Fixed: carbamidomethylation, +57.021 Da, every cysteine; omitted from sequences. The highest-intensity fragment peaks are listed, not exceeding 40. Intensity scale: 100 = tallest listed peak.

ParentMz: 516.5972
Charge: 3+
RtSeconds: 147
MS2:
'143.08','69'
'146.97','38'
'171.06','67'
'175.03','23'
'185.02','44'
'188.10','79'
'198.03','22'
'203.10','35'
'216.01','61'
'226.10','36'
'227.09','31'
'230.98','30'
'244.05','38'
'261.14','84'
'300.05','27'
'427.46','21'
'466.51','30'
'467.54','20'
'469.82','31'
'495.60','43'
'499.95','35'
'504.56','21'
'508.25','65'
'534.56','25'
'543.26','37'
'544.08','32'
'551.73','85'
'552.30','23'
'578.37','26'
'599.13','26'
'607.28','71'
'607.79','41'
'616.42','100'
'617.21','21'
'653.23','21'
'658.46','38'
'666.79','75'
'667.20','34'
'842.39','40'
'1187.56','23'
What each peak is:
  146.97 y1 +K
  261.14 y2 +N
  508.25 y9^2
  551.73 y10^2 +S
  616.42 y11^2 +E
  666.79 y12^2 +T
  216.01 b2 +NT
  466.51 b9^2
  599.13 y5-H2O
  198.03 b2-H2O
  300.05 b3-NH3
  188.10 a2
Top hit: NTTESGGRKLNENK
Confidence in the match: confident
Mods: none
Molecular formula: C61H106N22O25
Error: -0.1 ppm
Matched intensity: 42%
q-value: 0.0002
Species: Homo sapiens

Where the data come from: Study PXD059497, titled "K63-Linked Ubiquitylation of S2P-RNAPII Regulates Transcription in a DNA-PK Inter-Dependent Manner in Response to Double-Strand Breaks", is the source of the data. The sample was taken from Homo sapiens. Sample conditions: strain: U2OS; material: cell lysate immunoprecipitate; treatment: untreated control; antibody: control IgG; extract: immunoprecipitation, on-bead digestion. Proteolytic enzyme: trypsin. Fragment spectra were generated by HCD and measured on Orbitrap Fusion Lumos. Fragment m/z values are accurate only to about 0.5.